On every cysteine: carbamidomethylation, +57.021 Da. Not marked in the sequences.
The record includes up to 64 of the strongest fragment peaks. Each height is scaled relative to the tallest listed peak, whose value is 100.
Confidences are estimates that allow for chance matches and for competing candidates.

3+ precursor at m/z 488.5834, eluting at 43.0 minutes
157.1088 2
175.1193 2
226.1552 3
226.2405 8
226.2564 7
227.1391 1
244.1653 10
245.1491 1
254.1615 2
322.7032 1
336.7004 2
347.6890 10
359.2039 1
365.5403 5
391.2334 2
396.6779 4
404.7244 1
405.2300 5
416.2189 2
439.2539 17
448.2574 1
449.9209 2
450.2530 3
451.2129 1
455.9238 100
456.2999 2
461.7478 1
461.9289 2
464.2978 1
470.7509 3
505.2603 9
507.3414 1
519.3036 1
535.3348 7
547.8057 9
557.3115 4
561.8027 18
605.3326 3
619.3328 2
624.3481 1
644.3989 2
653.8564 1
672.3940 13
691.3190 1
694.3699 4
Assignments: y2 244.1653; y6++ 396.6779; b2 254.1615; b4 464.2978; b5 535.3348; b6 672.3940; b6++ 336.7004; b7++ 405.2300; b8++ 470.7509; y2-H2O 226.1552; y2-NH3 227.1391; y5-H3PO4 557.3115; y6-H3PO4 694.3699; y6-H3PO4++ 347.6890; y7-H3PO4++ 416.2189; y11-H3PO4++ 605.3326; b8-H2O++ 461.7478; b9-H3PO4++ 505.2603; b10-H3PO4++ 561.8027; a5 507.3414; a6 644.3989; p-H3PO4+++ 455.9238
Candidate: RPPLAHHMS(+79.97)LPK [very strong, 99%]
Mods: phosphorylation on S9
Chemical formula: C62H103N20O17PS
Share of listed intensity explained: 73%
Observed mass: 1462.728 Da
Residues the ladder does not order: R1-P2, P3-L4, S9-L10, P11-K12

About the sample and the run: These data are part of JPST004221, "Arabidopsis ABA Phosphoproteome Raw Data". In terms of species, the sample is from Arabidopsis thaliana. Phosphopeptides enriched by HAMMOC (hydroxy acid-modified metal oxide chromatography); label-free quantification by data-dependent acquisition on a Q Exactive. Conditions of this sample: strain: Col-0; genotype: wild type; material: root; treatment: abscisic acid (ABA); dose: 50 µM; time: 0 min; extract: phosphopeptide enrichment (HAMMOC). Proteins were proteolysed with trypsin. Spectra were recorded on Q Exactive using HCD fragmentation.